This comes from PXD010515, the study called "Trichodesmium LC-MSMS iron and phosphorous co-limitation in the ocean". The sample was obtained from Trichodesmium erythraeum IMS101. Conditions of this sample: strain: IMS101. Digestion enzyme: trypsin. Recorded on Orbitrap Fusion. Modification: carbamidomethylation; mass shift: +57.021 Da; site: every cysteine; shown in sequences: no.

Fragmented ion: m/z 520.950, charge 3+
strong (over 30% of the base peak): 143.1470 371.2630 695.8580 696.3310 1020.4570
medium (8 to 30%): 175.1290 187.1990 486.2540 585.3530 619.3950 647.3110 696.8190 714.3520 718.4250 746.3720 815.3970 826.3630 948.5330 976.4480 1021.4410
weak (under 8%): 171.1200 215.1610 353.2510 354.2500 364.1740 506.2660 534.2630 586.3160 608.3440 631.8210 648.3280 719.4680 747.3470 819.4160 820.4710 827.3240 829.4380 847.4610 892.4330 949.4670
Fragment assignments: none made
Possible sequences: unknown
Measured neutral mass: 1559.828 Da